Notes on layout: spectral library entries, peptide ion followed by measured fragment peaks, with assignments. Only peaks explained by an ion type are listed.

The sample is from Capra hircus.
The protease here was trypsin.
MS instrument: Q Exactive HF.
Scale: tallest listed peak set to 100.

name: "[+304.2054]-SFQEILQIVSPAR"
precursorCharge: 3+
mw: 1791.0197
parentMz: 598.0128
mzs: [101.071, 102.056, 175.119, 326.183, 343.209, 392.241, 430.242, 511.311, 529.309, 539.310, 642.396, 667.369, 753.432, 768.420, 770.458, 796.414, 883.526, 909.489]
intensities: [22, 20, 28, 38, 12, 23, 36, 12, 57, 24, 28, 32, 18, 19, 33, 100, 21, 14]
ann: ["Imm-Q", "Imm-E", "y1+", "y3-NH3+", "y3+", "b1+", "y4+", "a2+", "y5+", "b2+", "y6+", "b3+", "y7-NH3+", "a4+", "y7+", "b4+", "y8+", "b5+"]
Assignment confidence: firm, 99%

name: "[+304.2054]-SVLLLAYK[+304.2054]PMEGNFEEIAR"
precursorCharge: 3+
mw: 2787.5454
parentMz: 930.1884
mzs: [136.075, 175.119, 246.156, 305.210, 359.241, 392.237, 463.319, 473.300, 488.278, 491.309, 576.403, 604.395, 717.474, 830.567, 901.597, 902.607, 935.444, 1195.546, 1292.600]
intensities: [46, 66, 18, 30, 25, 66, 16, 36, 17, 61, 20, 100, 87, 53, 24, 25, 24, 13, 97]
ann: ["Imm-Y", "y1+", "y2+", "whole tag", "y3+", "b1+", "a2+", "b2-H2O+", "y4+", "b2+", "a3+", "b3+", "b4+", "b5+", "b6+", "b6+ isotope", "y8+", "y10+", "y11+"]
Assignment confidence: firm, 99%

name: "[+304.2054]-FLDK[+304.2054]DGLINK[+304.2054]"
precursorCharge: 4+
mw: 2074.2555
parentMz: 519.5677
mzs: [305.208, 424.285, 451.317, 452.271, 548.333, 556.842, 565.356, 605.349, 614.360, 642.870, 663.356, 678.444, 680.387, 699.415]
intensities: [53, 16, 84, 80, 23, 10, 100, 7, 42, 77, 8, 11, 24, 11]
ann: ["whole tag", "a1+", "y1+", "b1+", "y2-NH3+", "b4++", "b2+", "b5-H2O++", "b5++", "b6++", "internal DK[+304.2054]D", "y3+", "b3+", "b7++"]
Assignment confidence: firm, 99%

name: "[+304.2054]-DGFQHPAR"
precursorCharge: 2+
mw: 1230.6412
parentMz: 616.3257
mzs: [101.071, 110.071, 112.087, 141.103, 158.093, 169.098, 175.119, 229.130, 235.120, 306.159, 326.183, 343.209, 420.236, 445.230, 463.234, 477.255, 480.268, 596.330, 607.325, 608.327, 624.327, 724.392, 752.381, 755.395, 795.398, 812.417, 861.450, 889.441]
intensities: [5, 84, 6, 8, 10, 14, 60, 10, 11, 5, 44, 40, 48, 11, 9, 14, 19, 17, 5, 7, 28, 17, 47, 5, 10, 100, 16, 13]
ann: ["Imm-Q", "Imm-H", "Imm-R-NH3", "internal PA-CO", "y1-NH3+", "internal PA", "y1+", "y2-NH3+", "internal HP", "internal HPA", "y3-NH3+", "y3+", "b1+", "b5++", "y4-NH3+", "b2+", "y4+", "a3+", "precursor-H2O++", "y5+", "b3+", "a4+", "b4+", "y6+", "y7-NH3+", "y7+", "a5+", "b5+"]
Assignment confidence: firm, 99%